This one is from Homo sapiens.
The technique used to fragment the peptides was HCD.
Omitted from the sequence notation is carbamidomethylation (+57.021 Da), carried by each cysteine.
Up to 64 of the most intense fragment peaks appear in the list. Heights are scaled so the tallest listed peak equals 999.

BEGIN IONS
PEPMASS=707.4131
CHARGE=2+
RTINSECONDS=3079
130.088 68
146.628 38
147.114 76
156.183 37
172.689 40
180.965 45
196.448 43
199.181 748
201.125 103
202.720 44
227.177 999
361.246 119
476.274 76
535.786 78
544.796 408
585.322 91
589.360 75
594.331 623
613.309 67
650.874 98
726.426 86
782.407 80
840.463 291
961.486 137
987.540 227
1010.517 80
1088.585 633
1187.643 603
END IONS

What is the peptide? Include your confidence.
LLVTFNHLDTIK (firm)

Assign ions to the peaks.
147.114 = y1 | 361.246 = y3 | 476.274 = y4 | 589.360 = y5 | 726.426 = y6 | 840.463 = y7 | 987.540 = y8 | 1088.585 = y9 | 544.796 = y9 2+ | 1187.643 = y10 | 594.331 = y10 2+ | 650.874 = y11 2+ | 227.177 = b2 | 130.088 = y1-NH3 | 535.786 = y9-H2O 2+ | 585.322 = y10-H2O 2+ | 199.181 = a2 | 201.125 = internal VT

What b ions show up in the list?
b2.